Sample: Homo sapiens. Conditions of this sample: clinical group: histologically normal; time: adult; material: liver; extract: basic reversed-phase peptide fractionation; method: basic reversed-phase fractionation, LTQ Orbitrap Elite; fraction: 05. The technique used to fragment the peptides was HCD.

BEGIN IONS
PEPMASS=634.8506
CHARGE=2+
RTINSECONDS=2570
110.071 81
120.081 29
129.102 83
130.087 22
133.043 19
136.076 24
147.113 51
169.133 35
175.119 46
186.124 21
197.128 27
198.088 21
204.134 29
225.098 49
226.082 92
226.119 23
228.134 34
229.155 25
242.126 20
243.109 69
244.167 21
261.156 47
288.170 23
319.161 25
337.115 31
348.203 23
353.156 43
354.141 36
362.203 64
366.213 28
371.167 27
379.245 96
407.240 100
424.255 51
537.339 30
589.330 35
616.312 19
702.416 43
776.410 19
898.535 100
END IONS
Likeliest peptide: QNQPVLNITNK
Reliability: confident, 99%
Alternatives: n/a
Mods: none | Chemical formula: C54H93N17O18 | Precursor mass error: -1.4 ppm | From protein: Carbamoyl-phosphate synthase [ammonia], mitochondrial (CPS1, P31327) | Protein's organism: Homo sapiens | Order taken from the database: Q1-N2, P4-V5, N7-I8
Fragment matches:
147.11	y1+
261.16	y2+
362.20	y3+
589.33	y5+
702.42	y6+
898.54	y8+
243.11	b2+
371.17	b3+
129.10	y1-H2O+
130.09	y1-NH3+
225.10	b2-H2O+
226.08	b2-NH3+
353.16	b3-H2O+
354.14	b3-NH3+
776.41	b7-H2O+
169.13	internal PV-CO
197.13	internal PV
226.12	internal QP
228.13	internal LN
424.26	internal PVLN
537.34	internal PVLNI